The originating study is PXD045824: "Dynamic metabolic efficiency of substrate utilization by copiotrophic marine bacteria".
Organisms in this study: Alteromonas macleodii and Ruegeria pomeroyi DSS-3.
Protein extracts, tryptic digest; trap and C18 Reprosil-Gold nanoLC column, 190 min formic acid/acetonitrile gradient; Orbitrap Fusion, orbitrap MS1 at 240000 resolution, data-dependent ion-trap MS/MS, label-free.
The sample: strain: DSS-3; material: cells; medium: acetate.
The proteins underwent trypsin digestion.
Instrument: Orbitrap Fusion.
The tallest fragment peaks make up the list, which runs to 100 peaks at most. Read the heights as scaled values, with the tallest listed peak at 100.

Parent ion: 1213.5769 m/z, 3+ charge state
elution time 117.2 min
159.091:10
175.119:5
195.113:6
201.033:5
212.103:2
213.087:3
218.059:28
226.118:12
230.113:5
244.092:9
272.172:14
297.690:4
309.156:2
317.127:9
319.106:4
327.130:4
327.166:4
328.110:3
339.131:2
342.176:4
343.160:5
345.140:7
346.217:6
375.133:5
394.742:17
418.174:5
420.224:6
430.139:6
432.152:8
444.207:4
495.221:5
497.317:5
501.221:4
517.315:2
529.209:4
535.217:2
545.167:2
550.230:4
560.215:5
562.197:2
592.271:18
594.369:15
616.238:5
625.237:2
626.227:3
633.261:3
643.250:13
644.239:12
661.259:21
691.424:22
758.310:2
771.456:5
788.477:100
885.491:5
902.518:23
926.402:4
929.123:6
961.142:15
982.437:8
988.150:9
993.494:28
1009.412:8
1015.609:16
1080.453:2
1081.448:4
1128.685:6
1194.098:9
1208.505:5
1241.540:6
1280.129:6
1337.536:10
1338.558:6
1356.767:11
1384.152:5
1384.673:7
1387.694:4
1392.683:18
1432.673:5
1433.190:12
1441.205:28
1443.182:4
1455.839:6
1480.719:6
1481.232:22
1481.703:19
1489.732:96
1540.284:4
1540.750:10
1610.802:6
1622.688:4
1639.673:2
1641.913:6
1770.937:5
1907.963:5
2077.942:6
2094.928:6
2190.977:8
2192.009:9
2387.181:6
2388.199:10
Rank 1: GC[Carbamidomethyl]VDQTPPPQGDGC[Carbamidomethyl]AEAQEWVNNILNPPPPKPR
How sure: 99%
Runners-up: none close
Chemical formula: C156H240N46O51S2 | Monoisotopic mass: 3637.7042 Da | Bonds covered: 21 of 32 | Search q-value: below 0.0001 | Organism: Ruegeria pomeroyi
Peak annotations: y(7) at 788.477, y(27)++ at 1489.732, y(26)++ at 1441.205, b(2) at 218.059, y(8) at 902.518, y(27)-NH3++ at 1481.232, y(6) at 691.424, b(6) at 661.259, int. PPPQGD at 592.271, y(25)++ at 1392.683, y(7)++ at 394.742, y(9) at 1015.609, y(5) at 594.369, y(2) at 272.172, b(6)-H2O at 643.250, int. PQ at 226.118, b(6)-NH3 at 644.239, y(12) at 1356.767, y(21) isotope at 2388.199, W immonium at 159.091, int. DQ at 244.092, b(3) at 317.127, y(21)++ at 1194.098, b(4) at 432.152, int. DQT at 345.140, y(14) at 1641.913, int. PPPQ at 420.224, y(10) at 1128.685, y(27)-H2O++ at 1480.719, y(13) at 1455.839, y(23)++ at 1280.129, y(21) at 2387.181, y(6)++ at 346.217, int. PP at 195.113, int. QT at 230.113, y(8)-NH3 at 885.491, y(1) at 175.119, int. PPQGD at 495.221, y(25)-NH3++ at 1384.152, int. VDQ at 343.160, y(4) at 497.317, b(5) at 560.215, int. C[Carbamidomethyl]VD at 375.133, y(26)-NH3++ at 1432.673, y(7)-NH3 at 771.456, int. VDQT at 444.207, y(5)++ at 297.690, int. NNI at 342.176, int. DQT-H2O at 327.130, int. QTP at 327.166, a(6) at 633.261, int. NP at 212.103, int. NPP at 309.156, int. PPPPK at 517.315, b(7) at 758.310